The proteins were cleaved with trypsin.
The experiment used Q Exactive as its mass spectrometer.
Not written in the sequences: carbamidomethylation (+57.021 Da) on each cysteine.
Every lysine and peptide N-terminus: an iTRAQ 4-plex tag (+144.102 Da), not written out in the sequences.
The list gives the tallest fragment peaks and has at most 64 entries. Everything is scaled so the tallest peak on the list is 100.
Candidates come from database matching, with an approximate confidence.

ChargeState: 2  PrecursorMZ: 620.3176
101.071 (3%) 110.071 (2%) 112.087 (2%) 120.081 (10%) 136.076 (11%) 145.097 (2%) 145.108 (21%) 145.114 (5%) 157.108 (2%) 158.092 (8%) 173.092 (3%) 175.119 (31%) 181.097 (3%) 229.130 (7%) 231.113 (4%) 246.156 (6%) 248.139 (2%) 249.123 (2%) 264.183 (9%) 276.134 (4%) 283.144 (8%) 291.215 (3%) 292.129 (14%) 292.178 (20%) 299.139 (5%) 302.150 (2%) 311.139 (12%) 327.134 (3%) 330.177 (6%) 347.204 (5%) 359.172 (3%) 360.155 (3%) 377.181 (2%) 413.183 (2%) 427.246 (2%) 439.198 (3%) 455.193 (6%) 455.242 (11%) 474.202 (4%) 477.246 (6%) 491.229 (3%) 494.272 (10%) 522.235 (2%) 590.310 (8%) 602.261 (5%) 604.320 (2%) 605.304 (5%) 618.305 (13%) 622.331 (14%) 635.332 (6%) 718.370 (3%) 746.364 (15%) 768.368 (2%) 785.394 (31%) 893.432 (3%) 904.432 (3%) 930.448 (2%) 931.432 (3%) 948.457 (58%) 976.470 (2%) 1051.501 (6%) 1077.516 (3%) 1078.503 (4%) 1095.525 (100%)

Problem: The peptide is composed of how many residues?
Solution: Length: 8 residues.

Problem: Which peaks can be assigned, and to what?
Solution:
ion	m/z
y7	948.46
y1	175.12
y6	785.39
tag ion	145.11
b1	292.18
b4	746.36
int. YQ	292.13
y5	622.33
b3	618.31
Y immonium	136.08
b2	455.24
y4	494.27
F immonium	120.08
a1	264.18
a3	590.31
y1-NH3	158.09
y2-NH3	229.13
int. YYQ	455.19
y4-NH3	477.25
y2	246.16
y3-NH3	330.18
y5-NH3	605.30
int. YY-CO	299.14
int. YYQF	602.26
y3	347.20
int. QF	276.13
int. FT-H2O	231.11
int. YY	327.13
int. YQF	439.20
int. QFT-H2O	359.17
b5	893.43
int. TA	173.09
a4	718.37
Q immonium	101.07
y7-NH3	931.43
a2	427.25
y6-NH3	768.37
R-NH3 immonium	112.09
y5-H2O	604.32
int. QFT	377.18
int. FT	249.12
b6-H2O	976.47
int. QF-CO	248.14
y1-H2O	157.11
y7-H2O	930.45
int. TA-CO	145.10

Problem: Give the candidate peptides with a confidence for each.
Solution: FYYQFTAR [99%]

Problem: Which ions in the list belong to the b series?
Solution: b1, b2, b3, b4 and b5.

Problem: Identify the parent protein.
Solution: Zona pellucida-binding protein 1 (Zpbp, Q62522), residues 168 to 175.